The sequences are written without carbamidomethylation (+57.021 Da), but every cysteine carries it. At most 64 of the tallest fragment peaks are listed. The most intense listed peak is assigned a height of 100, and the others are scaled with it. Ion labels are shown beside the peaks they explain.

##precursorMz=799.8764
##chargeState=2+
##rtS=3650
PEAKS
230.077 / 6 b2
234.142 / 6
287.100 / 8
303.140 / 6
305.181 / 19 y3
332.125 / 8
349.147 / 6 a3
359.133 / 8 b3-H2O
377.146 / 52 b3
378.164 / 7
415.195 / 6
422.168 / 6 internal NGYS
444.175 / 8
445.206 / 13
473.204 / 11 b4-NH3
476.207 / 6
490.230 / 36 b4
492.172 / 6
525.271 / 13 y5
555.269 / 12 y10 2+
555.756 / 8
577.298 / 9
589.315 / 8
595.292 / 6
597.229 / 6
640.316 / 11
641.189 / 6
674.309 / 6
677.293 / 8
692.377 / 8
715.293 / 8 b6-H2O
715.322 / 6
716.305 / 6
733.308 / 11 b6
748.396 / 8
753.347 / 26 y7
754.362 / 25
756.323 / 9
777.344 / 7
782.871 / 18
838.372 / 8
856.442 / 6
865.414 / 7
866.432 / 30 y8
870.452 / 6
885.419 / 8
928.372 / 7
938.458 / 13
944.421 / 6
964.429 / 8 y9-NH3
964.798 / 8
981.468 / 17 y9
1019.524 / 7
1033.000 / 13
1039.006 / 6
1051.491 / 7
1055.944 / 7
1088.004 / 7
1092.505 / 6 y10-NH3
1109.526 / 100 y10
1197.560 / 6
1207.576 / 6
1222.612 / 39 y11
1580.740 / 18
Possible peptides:
* DNFIQDINNGYSAK	0.99
Formula: C69H103N19O25
Calculated monoisotopic mass: 1597.7372 Da
Precursor error: +0.6 ppm
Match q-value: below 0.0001
Source protein: Helicase HerA-like C-terminal domain-containing protein (SAMN05444388_11114, A0A1M5T770)
Location: 5-18
Protein's organism: Flavobacterium johnsoniae
Neutral mass: 1597.738 Da
Stretches of unproven order: D1-N2, G10-Y11, S12-K14

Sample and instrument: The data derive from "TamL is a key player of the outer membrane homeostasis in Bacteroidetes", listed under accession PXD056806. Organism of origin: Flavobacterium johnsoniae. Experimental condition: medium: CYE medium. Peptides were generated by digestion with trypsin. The instrument was timsTOF Pro.